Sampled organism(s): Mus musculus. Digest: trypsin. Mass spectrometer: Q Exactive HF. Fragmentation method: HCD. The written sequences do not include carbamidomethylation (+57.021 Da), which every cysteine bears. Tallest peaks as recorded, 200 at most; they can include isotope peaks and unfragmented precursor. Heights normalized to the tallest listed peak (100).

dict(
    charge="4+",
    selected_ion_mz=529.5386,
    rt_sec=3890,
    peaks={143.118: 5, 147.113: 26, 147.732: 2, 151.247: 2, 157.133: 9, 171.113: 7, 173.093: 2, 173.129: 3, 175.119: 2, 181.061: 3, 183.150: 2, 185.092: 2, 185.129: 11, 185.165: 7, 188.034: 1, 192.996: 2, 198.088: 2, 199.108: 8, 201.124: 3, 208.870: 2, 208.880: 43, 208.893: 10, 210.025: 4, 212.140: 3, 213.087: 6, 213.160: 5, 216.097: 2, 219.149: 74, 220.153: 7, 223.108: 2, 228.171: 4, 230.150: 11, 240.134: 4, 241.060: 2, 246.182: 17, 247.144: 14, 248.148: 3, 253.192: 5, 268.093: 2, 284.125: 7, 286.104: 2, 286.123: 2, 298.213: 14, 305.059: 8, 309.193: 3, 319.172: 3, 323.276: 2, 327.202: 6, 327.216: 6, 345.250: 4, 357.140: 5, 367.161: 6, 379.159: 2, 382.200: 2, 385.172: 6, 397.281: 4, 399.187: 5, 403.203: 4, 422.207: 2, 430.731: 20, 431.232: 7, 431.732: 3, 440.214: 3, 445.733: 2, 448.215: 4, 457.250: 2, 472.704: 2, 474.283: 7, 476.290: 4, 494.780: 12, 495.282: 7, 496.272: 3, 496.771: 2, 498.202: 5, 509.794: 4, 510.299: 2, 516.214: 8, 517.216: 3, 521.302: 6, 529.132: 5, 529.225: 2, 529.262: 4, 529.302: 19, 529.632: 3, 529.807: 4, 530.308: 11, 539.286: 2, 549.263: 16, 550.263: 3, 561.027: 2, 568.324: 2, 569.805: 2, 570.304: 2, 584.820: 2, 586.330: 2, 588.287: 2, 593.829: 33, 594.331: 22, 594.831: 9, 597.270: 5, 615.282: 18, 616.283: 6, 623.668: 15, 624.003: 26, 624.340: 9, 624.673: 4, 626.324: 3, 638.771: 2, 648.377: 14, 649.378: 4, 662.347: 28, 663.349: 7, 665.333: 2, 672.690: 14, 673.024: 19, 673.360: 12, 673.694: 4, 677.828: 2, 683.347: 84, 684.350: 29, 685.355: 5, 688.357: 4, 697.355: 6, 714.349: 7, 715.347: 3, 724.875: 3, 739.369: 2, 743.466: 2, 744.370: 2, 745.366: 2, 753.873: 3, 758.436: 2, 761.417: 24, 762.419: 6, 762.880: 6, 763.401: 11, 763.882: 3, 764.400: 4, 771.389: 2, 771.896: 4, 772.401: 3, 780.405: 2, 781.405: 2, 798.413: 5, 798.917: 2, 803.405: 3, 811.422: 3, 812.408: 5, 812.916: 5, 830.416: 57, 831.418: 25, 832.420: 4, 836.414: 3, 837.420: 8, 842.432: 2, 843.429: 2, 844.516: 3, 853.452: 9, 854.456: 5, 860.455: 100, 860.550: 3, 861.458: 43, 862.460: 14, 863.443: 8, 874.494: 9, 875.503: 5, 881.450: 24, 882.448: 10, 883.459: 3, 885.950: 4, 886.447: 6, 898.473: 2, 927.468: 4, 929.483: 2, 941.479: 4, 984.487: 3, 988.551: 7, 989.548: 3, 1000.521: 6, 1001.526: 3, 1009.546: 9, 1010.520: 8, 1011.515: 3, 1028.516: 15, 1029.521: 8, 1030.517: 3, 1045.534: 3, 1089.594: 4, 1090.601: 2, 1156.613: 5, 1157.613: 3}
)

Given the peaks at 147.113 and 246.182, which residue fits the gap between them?
Subtraction gives 99.069, which matches the residue mass of valine (V) (99.068).

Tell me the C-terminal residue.
Lysine, i.e. K.

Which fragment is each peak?
y8 = 860.455; a2 = 219.149; y8+i = 861.458; y11^2 = 593.829; y1 = 147.113; y18^3+i = 624.003; y11^2+i = 594.331; y8^2 = 430.731; y19^3+i = 673.024; internal PDATMV = 615.282; y2 = 246.182; y18^3 = 623.668; y6 = 648.377; y19^3 = 672.690; y8+2i = 862.460; b2 = 247.144; y19^3+2i = 673.360; y9^2 = 494.780; y7 = 763.401; y18^3+2i = 624.340; y11^2+2i = 594.831; internal PDATM = 516.214; y9^2+i = 495.282; y9 = 988.551; internal FGIR = 474.283; a2+i = 220.153; internal TMVV = 431.232; internal PDA = 284.125; internal PTK = 327.202; internal PDAT = 385.172; internal PDATMV+i = 616.283; b17^2+i = 886.447; internal GIR = 327.216; internal PGSD = 357.140; y2-H2O = 228.171; y3 = 345.250; y19^3+3i = 673.694; y4 = 476.290; y15^2 = 771.896; b17^2 = 885.950; y18^3+3i = 624.673; y6+i = 649.378; y7+i = 764.400; y10 = 1089.594; internal ATMV = 403.203; internal PTK-H2O = 309.193; y3^2 = 173.129; y15^2+i = 772.401; b2+i = 248.148; y9+i = 989.548; internal PDATM+i = 517.216; b16-H2O^2 = 811.422; b9 = 929.483; y11-H2O^2 = 584.820; y10+i = 1090.601; internal PTKPD = 539.286

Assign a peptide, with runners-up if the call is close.
VFGIRPGSDPTKPDATMVVK
Certainty: 99%

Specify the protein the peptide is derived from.
Inter-alpha-trypsin inhibitor heavy chain H3 (Itih3, Q61704), residues 820 to 839.

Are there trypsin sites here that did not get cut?
No.

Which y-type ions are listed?
y1, y2, y3, y4, y6, y7, y8, y9, y10, y11, y15, y18 and y19.